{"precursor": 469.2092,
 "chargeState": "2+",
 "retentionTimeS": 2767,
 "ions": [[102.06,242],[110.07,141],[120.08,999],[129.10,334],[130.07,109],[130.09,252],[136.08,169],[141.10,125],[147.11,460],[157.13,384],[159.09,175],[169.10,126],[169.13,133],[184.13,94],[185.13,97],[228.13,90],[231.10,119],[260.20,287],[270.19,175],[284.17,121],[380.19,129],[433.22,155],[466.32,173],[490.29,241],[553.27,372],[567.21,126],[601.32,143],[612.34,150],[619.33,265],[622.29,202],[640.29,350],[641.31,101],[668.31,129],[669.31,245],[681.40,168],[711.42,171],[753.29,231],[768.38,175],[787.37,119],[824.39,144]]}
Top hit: ALWCSDDK [0.90]
Modifications: none; Chemical formula: C40H60N10O14S; Monoisotopic mass: 936.4011 Da; Bonds covered: 3 of 7; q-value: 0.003; Protein match: Serine-threonine kinase receptor-associated protein (Strap, Q9Z1Z2); Order taken from the database: A1-L2, C4-D7
Identified fragments: {"129.10": "y1-H2O", "130.09": "y1-NH3", "147.11": "y1", "157.13": "a2", "159.09": "immonium W", "185.13": "b2", "567.21": "y5", "753.29": "y6"}
Apparently also in the isolation window: SPRPDSFETEIK (3+), giving y2 260.20, y4 490.29, b5 553.27, y5 619.33, b7 787.37

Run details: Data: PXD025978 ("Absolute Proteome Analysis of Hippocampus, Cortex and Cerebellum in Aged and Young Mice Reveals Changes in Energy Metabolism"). Source organism: Mus musculus. Experimental condition: strain: C57BL/10J; extract: SDS lysate, MED FASP LysC and trypsin digest. Proteins were proteolysed with trypsin. Data were collected with HCD fragmentation on Q Exactive HF.